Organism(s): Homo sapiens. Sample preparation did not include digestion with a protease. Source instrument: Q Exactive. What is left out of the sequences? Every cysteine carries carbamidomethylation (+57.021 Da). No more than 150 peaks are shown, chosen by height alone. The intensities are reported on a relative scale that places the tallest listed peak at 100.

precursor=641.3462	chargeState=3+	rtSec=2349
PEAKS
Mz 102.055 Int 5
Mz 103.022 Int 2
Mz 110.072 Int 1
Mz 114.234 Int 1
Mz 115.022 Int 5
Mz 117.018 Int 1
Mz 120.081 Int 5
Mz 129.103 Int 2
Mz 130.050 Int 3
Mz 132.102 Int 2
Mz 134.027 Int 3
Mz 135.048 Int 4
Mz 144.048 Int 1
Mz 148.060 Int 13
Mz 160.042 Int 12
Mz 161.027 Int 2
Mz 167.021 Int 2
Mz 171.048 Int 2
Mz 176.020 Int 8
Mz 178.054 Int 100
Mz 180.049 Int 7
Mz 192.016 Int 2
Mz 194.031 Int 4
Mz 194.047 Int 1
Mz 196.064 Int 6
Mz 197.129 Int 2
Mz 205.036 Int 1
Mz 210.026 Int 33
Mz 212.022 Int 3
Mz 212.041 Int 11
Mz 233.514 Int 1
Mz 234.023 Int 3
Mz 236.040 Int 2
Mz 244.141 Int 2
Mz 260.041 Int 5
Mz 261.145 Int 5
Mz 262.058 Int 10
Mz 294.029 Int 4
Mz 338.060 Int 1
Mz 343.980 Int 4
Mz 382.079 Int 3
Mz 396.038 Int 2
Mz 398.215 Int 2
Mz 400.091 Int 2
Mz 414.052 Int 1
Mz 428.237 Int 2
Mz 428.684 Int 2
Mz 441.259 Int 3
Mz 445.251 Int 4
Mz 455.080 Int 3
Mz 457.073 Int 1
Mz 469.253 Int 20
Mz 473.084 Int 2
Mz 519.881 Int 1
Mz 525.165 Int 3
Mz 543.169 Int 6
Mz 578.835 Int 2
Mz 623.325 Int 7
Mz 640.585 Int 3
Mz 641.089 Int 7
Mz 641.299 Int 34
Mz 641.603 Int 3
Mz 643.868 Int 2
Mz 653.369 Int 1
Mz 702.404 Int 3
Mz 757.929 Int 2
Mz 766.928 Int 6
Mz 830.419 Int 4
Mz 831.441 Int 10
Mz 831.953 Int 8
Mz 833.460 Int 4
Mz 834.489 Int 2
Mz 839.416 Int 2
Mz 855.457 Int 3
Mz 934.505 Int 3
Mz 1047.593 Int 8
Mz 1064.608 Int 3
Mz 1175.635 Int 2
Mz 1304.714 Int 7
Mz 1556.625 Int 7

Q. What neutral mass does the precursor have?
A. The neutral mass is 1921.017 Da, from (m/z − 1.00728) × 3.

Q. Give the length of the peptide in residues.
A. Its length is 18 residues.

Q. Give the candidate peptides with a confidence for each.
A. RSPGAPGPLTLKEVEELE (prob. 0.99)

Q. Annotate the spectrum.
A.
102.06  Imm-E
130.05  y1-H2O
148.06  y1
244.14  b2
261.15  y2
398.22  b4
441.26  a5
469.25  b5
623.33  b7
643.87  b13-H2O^2
702.40  b14^2
757.93  b15-H2O^2
766.93  b15^2
831.44  b16^2
833.46  b9
934.51  b10
1047.59  b11
1304.71  b13

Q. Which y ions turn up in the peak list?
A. y1 and y2.

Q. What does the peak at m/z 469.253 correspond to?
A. For m/z 469.253, the assignment is b5: the first 5 residues (RSPGA), charge 1+.

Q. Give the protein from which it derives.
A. Zyxin (ZYX, Q15942), residues 343 to 360.

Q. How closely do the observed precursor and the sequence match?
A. Calculated m/z 641.3458 implies an error of +0.6 ppm.